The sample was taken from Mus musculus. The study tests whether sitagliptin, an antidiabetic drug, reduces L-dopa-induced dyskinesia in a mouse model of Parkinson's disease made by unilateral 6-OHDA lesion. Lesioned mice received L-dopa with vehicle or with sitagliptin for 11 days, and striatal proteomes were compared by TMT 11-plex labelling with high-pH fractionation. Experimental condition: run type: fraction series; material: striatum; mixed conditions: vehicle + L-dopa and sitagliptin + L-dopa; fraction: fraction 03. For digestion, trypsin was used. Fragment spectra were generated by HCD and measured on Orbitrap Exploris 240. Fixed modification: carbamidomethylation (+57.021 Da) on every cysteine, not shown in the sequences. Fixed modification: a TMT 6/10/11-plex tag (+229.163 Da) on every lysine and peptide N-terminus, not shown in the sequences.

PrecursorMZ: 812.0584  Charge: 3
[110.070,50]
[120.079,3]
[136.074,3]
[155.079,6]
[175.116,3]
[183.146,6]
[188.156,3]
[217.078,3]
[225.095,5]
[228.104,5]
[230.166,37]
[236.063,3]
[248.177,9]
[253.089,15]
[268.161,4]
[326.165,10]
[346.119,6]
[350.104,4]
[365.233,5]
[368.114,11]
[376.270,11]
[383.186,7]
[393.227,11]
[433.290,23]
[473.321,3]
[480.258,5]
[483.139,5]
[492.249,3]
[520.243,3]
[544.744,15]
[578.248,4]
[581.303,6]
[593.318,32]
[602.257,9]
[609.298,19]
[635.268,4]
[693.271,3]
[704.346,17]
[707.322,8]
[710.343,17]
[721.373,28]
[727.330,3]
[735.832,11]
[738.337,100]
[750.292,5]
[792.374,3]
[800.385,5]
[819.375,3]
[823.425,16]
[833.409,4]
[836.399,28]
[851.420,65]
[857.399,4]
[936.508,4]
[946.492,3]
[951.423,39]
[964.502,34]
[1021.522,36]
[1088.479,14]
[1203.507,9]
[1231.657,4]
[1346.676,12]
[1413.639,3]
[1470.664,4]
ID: YSEEILGPLDHDDQCGK
Certainty: 0.99
Runners-up: n/a
Modified residues: only the fixed ones
Molecular formula: C99[13C]8H166N24[15N]2O36S
Intensity explained: 93%
Bond coverage: 15 of 16
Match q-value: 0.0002
Protein match: Plexin-A4 (Plxna4, Q80UG2)
Location: 1859-1875
Organism: Mus musculus
Residues whose order the peaks leave open: P8-L9
Fragment annotation:
| m/z | ion |
|---|---|
| 376.270 | y1 |
| 433.290 | y2 |
| 593.318 | y3 |
| 721.373 | y4 |
| 836.399 | y5 |
| 951.423 | y6 |
| 1088.479 | y7 |
| 544.744 | y7^2 |
| 1203.507 | y8 |
| 602.257 | y8^2 |
| 1413.639 | y10 |
| 707.322 | y10^2 |
| 1470.664 | y11 |
| 735.832 | y11^2 |
| 792.374 | y12^2 |
| 393.227 | b1 |
| 480.258 | b2 |
| 609.298 | b3 |
| 738.337 | b4 |
| 851.420 | b5 |
| 964.502 | b6 |
| 1021.522 | b7 |
| 1231.657 | b9 |
| 1346.676 | b10 |
| 857.399 | b13^2 |
| 704.346 | y4-NH3 |
| 819.375 | y5-NH3 |
| 833.409 | b5-H2O |
| 946.492 | b6-H2O |
| 365.233 | a1 |
| 581.303 | a3 |
| 710.343 | a4 |
| 823.425 | a5 |
| 936.508 | a6 |
| 155.079 | internal GP |
| 217.078 | internal SE |
| 225.095 | internal DH-CO |
| 253.089 | internal DH |
| 268.161 | internal LGP |
| 326.165 | internal PLD |
| 346.119 | internal SEE |
| 368.114 | internal DHD |
| 383.186 | internal GPLD |
| 483.139 | internal DHDD |
| 578.248 | internal PLDHD |
| 693.271 | internal PLDHDD |
| 110.070 | imm(H) |
| 136.074 | imm(Y) |
| 230.166 | cleaved tag |